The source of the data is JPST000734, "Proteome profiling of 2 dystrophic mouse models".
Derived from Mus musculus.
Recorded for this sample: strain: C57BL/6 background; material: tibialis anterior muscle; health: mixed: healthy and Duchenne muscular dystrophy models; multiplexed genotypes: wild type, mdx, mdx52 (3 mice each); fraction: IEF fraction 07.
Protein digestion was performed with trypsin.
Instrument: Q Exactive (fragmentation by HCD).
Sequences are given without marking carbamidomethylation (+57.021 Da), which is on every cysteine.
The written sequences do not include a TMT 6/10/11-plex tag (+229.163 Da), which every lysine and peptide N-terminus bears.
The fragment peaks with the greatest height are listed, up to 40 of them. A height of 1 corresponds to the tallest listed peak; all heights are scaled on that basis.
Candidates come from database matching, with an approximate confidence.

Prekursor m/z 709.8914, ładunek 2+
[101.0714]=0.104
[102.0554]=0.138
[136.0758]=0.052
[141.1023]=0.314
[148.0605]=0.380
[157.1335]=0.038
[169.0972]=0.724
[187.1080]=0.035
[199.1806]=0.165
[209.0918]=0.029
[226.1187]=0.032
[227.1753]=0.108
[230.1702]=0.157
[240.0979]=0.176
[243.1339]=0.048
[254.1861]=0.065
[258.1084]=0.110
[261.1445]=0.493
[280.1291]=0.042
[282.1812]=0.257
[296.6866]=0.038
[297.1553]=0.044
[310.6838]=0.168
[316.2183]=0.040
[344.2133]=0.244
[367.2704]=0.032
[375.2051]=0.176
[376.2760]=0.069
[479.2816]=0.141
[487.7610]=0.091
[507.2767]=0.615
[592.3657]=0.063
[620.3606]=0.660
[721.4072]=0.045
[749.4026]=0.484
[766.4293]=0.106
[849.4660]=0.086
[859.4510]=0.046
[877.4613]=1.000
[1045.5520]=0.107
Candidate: NYLEQPAILE
How sure: 0.99
Modifications: only the fixed ones
Molecular formula: C62[13C]4H104N13[15N]O20
Calculated monoisotopic mass: 1417.7656 Da
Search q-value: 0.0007
From protein: Isoform 2 of Sarcoplasmic/endoplasmic reticulum calcium ATPase 2 (Atp2a2, O55143-2)
Observed mass: 1417.768 Da
Order not fixed by the main ion series: P6-A7
Peak identities: 148.0605 (y1+) | 261.1445 (y2+) | 344.2133 (b1+) | 507.2767 (b2+) | 620.3606 (b3+) | 749.4026 (b4+) | 877.4613 (b5+) | 1045.5520 (b7+) | 243.1339 (y2-H2O+) | 859.4510 (b5-H2O+) | 316.2183 (a1+) | 479.2816 (a2+) | 592.3657 (a3+) | 721.4072 (a4+) | 849.4660 (a5+) | 141.1023 (int PA-CO) | 169.0972 (int PA) | 199.1806 (int IL-CO) | 226.1187 (int QP) | 227.1753 (int IL) | 240.0979 (int EQ-H2O) | 258.1084 (int EQ) | 282.1812 (int PAI) | 297.1553 (int QPA) | 101.0714 (imm. Q) | 102.0554 (imm. E) | 136.0758 (imm. Y) | 230.1702 (cleaved tag)